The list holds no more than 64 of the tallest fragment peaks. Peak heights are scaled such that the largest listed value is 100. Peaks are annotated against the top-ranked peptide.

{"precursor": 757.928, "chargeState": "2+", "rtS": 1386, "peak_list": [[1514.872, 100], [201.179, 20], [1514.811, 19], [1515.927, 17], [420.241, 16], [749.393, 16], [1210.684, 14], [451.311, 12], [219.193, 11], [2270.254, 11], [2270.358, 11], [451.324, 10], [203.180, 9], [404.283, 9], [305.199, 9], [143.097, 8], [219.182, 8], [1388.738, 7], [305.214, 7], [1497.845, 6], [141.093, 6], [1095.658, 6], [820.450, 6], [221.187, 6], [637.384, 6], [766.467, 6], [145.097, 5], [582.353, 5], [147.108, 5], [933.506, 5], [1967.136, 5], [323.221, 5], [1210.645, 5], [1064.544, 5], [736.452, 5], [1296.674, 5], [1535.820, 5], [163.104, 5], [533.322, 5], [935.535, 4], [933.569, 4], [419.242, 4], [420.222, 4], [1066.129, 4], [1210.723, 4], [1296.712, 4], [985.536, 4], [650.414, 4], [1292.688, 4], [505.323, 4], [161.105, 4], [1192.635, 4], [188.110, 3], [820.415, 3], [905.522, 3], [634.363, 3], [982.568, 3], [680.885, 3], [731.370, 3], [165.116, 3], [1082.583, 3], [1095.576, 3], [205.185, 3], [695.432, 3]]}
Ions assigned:
  451.32 y1
  582.35 y2
  695.43 y3
  766.47 y4
  982.57 y6
  1095.66 y7
  420.24 b1
  533.32 b2
  634.36 b3
  749.39 b4
  820.45 b5
  933.51 b6
  1064.54 b7
  731.37 b4-H2O
  505.32 a2
  905.52 a6
Likeliest peptide: (itraq8)-DLTDALMK(itraq8)
Confidence in the match: almost certain, 99%
Molecular formula: C52[13C]14H115N15[15N]2O20S | Calculated monoisotopic mass: 1513.8635 Da | Matched intensity: 20% | Precursor neutral mass: 1513.841 Da

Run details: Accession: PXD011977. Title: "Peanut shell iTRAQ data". The sample was prepared from Arachis hypogaea. Sample conditions: run type: fraction series; material: shell; extract: high-pH reversed-phase peptide fraction; itraq channels: mixed treatment conditions. Protein cleavage by trypsin. The peptides were measured on TripleTOF 5600.